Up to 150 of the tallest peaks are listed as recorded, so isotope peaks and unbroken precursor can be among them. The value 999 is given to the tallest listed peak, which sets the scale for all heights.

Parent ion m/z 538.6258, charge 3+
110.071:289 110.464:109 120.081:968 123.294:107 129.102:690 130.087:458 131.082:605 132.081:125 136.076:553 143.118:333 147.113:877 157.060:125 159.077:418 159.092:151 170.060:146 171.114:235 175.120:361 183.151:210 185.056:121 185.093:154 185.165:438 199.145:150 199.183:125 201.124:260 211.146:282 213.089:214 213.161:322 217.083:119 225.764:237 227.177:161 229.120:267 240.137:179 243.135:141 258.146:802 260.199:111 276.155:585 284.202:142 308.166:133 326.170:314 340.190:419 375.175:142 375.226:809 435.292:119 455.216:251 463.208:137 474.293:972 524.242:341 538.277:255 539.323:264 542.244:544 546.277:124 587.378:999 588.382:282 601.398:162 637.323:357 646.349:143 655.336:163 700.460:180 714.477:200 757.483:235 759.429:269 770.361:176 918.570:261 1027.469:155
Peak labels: y1 = 147.113, y2 = 276.155, y3 = 375.226, y4 = 474.293, y5 = 587.378, y6 = 700.460, y7 = 757.483, b2 = 213.089, b3 = 326.170, b4 = 455.216, b5 = 542.244, b6 = 655.336, b7 = 770.361, y1-H2O = 129.102, y1-NH3 = 130.087, y2-H2O = 258.146, b3-H2O = 308.166, b5-H2O = 524.242, b6-H2O = 637.323, a2 = 185.093, GL-CO internal = 143.118, GL internal = 171.114, PL-CO internal = 183.151, LV-CO internal = 185.165, VV internal = 199.145, SI internal = 201.124, PL internal = 211.146, LV internal = 213.161, ES internal = 217.083, LL internal = 227.177, ID internal = 229.120, LE internal = 243.135, PLE internal = 340.190, y5 isotope = 588.382
Peptide: DPLESIDSGLLVVEK
Estimated probability: 0.99
Calculated mass: 1612.8560 Da | Error: -0.2 ppm | Explained intensity: 64% | Measured neutral mass: 1612.856 Da

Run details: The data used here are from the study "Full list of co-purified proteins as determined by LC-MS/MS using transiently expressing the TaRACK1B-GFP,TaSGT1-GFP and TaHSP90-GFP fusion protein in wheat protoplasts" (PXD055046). This one is from Triticum aestivum. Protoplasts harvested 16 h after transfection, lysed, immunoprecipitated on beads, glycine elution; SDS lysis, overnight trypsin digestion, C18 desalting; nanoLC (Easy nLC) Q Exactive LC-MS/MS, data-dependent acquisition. Experimental condition: material: protoplasts; genotype: transient expression of TaSGT1-GFP; treatment: bait TaSGT1-GFP; time: 16 h after transfection; extract: immunoprecipitation eluate. Protease used: trypsin. MS2 fragmentation method: HCD.